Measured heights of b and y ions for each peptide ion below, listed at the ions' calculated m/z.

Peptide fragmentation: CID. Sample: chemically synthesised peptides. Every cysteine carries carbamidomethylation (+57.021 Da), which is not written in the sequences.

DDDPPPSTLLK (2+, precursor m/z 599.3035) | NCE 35
```text
231.061:5 b2
260.197:1 y2
329.710:1 y6^2
346.088:13 b3
373.281:1 y3
378.237:5 y7^2
426.763:100 y8^2
443.141:7 b4
474.329:1 y4
484.277:27 y9^2
540.194:1 b5
561.361:1 y5
637.246:1 b6
658.413:5 y6
724.278:1 b7
755.466:24 y7
825.326:1 b8
852.519:32 y8
938.410:1 b9
967.546:5 y9
1051.494:3 b10
```

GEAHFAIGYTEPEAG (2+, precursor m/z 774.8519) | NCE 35
```text
258.108:1 b3
276.119:1 y3
373.172:56 y4
392.193:1 b8^2
395.167:1 b4
502.214:5 y5
524.248:1 b10^2
542.236:3 b5
588.770:1 b11^2
603.262:10 y6
613.273:10 b6
637.296:3 b12^2
646.301:2 y12^2
701.817:23 b13^2
726.357:37 b7
737.336:79 b14^2
746.341:1 y14^2
766.325:4 y7
783.378:3 b8
823.347:22 y8
936.431:8 y9
946.442:32 b9
1007.468:2 y10
1047.489:15 b10
1154.536:1 y11
1176.532:100 b11
1273.585:1 b12
1291.595:1 y12
1362.632:1 y13
1402.627:1 b13
1473.664:1 b14
```

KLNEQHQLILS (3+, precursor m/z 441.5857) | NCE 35
```text
219.134:2 y2
242.186:1 b2
243.140:1 b4^2
307.169:1 b5^2
332.218:1 y3
356.229:1 b3
375.698:1 b6^2
419.743:1 y7^2
439.728:1 b7^2
445.302:1 y4
484.264:1 y8^2
485.272:1 b4
496.270:4 b8^2
541.285:1 y9^2
552.812:20 b9^2
573.361:1 y5
597.828:1 y10^2
609.354:100 b10^2
613.330:1 b5
710.420:1 y6
750.389:1 b6
838.478:1 y7
878.448:1 b7
991.532:1 b8
1104.616:1 b9
```

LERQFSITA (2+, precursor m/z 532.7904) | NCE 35
```text
191.103:35 y2
243.134:4 b2
264.150:1 b4^2
304.187:4 y3
381.201:2 b6^2
391.219:5 y4
399.235:4 b3
437.743:13 b7^2
476.248:2 y8^2
488.267:87 b8^2
527.294:1 b4
538.287:1 y5
666.346:1 y6
674.362:16 b5
761.394:12 b6
822.447:6 y7
874.478:100 b7
951.489:1 y8
975.526:1 b8
```

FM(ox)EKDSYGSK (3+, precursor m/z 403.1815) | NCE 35
```text
146.087:1 y3^2
147.113:6 y1
227.618:10 y4^2
234.145:3 y2
271.134:6 y5^2
276.628:4 b4^2
291.166:77 y3
295.111:20 b2
328.648:3 y6^2
334.141:39 b5^2
377.657:32 b6^2
392.695:15 y7^2
424.154:8 b3
454.230:44 y4
457.217:85 y8^2
459.189:17 b7^2
487.700:10 b8^2
530.734:100 y9^2
531.216:75 b9^2
541.262:36 y5
552.249:8 b4
656.289:16 y6
667.276:9 b5
754.308:9 b6
784.384:1 y7
913.426:1 y8
917.371:2 b7
974.392:1 b8
```